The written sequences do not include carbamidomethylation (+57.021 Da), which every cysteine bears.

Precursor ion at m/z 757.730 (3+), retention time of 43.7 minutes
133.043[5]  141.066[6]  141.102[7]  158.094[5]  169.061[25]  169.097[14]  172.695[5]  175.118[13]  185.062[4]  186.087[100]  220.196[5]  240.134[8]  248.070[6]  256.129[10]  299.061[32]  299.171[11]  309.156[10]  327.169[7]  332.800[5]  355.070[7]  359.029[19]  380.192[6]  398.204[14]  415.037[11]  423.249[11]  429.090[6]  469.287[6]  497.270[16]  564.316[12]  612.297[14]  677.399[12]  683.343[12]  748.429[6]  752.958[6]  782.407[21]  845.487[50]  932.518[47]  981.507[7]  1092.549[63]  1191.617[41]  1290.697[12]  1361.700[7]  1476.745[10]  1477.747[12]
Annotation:
y1	175.118
y4	564.316
y5	677.399
y6	748.429
y7	845.487
y7++	423.249
y8	932.518
y9	1092.549
y10	1191.617
y11	1290.697
y13	1476.745
b2	186.087
b3	299.171
b11	981.507
b2-NH3	169.061
a2	158.094
int(PA-CO)	141.102
int(PA)	169.097
int(PAA)	240.134
int(CS)	248.070
int(SPA)	256.129
int(PAAS)	327.169
int(PAASA)	398.204
int(PAASAV)	497.270
Imm-C(cam)	133.043
y13 13C	1477.747
Shortlist:
* GQIPAASAVDAVVCSPALFLER | very strong
PTMs: only the fixed ones
Molecular formula: C100H163N27O31S
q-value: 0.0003
Measured neutral mass: 2270.168 Da

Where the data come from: The protease here was trypsin. Setup: Q Exactive HF, HCD.